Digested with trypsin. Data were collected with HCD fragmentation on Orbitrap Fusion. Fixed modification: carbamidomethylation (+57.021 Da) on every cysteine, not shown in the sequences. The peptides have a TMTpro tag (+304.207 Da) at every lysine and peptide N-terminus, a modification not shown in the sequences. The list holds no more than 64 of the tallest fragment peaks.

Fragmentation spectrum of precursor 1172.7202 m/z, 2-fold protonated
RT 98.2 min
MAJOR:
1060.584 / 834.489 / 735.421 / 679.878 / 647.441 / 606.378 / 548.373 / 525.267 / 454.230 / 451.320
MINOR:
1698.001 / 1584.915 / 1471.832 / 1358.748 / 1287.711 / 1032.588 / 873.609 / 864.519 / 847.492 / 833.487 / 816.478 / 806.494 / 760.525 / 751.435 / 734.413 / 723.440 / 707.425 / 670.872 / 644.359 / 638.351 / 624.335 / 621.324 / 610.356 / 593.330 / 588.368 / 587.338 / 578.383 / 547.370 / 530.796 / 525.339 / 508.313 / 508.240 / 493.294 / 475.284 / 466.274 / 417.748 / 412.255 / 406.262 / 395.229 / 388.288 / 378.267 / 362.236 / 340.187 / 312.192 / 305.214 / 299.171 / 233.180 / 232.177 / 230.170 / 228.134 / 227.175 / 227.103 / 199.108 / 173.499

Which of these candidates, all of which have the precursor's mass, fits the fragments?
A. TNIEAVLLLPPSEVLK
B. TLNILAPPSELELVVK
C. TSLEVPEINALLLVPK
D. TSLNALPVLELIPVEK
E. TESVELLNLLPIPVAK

Final answer: C, TSLEVPEINALLLVPK.

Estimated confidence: very strong, 99%
Fragment ions: internal PE-CO 199.11 | internal PE 227.10 | internal LL 227.18 | internal IN 228.13 | internal INA 299.17 | intact tag 305.21 | internal PEI 340.19 | a1 378.27 | b1 406.26 | internal INAL 412.26 | y1 451.32 | internal PEIN 454.23 | b2-H2O 475.28 | b2 493.29 | internal PEINA 525.27 | y2 548.37 | a3 578.38 | b3-H2O 588.37 | b3 606.38 | internal PEINAL 638.35 | y3 647.44 | a4 707.43 | b4 735.42 | y4 760.53 | a5 806.49 | b5-H2O 816.48 | b5 834.49 | y5 873.61 | a7 1032.59 | b7 1060.58 | b9 1287.71 | b10 1358.75 | b11 1471.83 | b12 1584.92 | b13 1698.00